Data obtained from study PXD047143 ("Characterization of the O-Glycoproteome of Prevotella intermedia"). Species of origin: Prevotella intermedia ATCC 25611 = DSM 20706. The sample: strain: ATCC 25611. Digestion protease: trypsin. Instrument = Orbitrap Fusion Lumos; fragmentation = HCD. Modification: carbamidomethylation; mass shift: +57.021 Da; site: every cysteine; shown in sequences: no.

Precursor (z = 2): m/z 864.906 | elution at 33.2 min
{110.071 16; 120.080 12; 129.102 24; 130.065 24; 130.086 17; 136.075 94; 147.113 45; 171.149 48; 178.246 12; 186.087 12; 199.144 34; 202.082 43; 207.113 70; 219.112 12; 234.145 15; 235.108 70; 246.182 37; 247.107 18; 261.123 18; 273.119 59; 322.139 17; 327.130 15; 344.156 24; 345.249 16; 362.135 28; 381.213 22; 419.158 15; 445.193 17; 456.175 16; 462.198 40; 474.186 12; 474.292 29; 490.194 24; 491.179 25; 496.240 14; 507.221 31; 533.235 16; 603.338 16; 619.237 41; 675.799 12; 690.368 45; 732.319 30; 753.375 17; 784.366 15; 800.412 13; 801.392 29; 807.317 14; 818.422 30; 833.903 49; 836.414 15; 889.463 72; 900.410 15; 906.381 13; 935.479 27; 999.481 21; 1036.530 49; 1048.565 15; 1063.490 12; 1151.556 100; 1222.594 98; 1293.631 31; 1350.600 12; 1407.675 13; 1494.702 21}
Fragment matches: y1 = 147.113; y2 = 246.182; y3 = 345.249; y4 = 474.292; y5 = 603.338; y6 = 690.368; y7 = 818.422; y8 = 889.463; y9 = 1036.530; y10 = 1151.556; y11 = 1222.594; y12 = 1293.631; y13 = 1407.675; y14 = 1494.702; b2 = 235.108; b3 = 322.139; b5 = 507.221; y1-18 = 129.102; y1-17 = 130.086; y7-18 = 800.412; y7-17 = 801.392; b4-17 = 419.158; b5-17 = 490.194; a2 = 207.113; internal-VV-28 = 171.149; internal-NA = 186.087; internal-VV = 199.144; internal-SN = 202.082; internal-FA = 219.112; internal-ASN = 273.119; internal-ASNA = 344.156; internal-SEEV = 445.193; internal-DFAQ = 462.198; internal-QSEE = 474.186; F immonium = 120.080; Y immonium = 136.075
What it could be:
#1 YASNAADFAQSEEVVK, 0.99
Monoisotopic mass: 1727.8002 Da
Share of listed intensity explained: 71%
Bonds covered: 14 of 15
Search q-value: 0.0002
Protein: 3-oxoacyl-[acyl-carrier-protein] reductase (fabG, A0A2M8M3H7)
Cleavage: one end was not made by the enzyme